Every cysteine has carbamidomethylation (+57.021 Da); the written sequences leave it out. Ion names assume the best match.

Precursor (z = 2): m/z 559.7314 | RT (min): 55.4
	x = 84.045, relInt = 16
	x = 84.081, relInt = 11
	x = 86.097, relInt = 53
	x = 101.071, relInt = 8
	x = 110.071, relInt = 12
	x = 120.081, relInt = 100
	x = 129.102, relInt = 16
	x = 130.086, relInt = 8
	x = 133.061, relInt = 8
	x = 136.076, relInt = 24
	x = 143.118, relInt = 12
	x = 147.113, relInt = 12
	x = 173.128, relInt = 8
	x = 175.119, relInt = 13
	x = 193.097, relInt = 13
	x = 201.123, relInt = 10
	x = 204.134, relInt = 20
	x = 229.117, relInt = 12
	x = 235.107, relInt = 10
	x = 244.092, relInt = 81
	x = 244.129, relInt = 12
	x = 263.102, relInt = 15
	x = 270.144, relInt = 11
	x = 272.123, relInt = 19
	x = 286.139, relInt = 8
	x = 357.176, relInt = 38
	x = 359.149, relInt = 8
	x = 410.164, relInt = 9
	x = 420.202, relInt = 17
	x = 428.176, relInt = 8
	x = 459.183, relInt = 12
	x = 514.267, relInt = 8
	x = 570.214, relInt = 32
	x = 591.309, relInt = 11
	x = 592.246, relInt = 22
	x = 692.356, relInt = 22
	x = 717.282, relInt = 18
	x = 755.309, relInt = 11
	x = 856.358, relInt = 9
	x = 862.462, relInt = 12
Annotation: imm(F) at 120.081; imm(Y) at 136.076; y1 at 175.119; a2 at 235.107; b2 at 263.102; y4 at 420.202; y6 at 592.246; y7 at 755.309; y8 at 856.358
Possible identities:
#1 FDTYGDGMGR, 0.99
PTMs: none
Chemical formula: C47H67N13O17S
Calculated mass: 1117.4499 Da
Explained intensity: 29%
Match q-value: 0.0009
Protein match: Metabotropic glutamate receptor 3 (Grm3, Q9QYS2)
Species: Mus musculus
Neutral mass: 1117.448 Da

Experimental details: This sample is of Mus musculus origin. Recorded for this sample: genotype: wild type. Peptides were produced with trypsin as the protease. Fragmentation: HCD; instrument: Q Exactive Plus.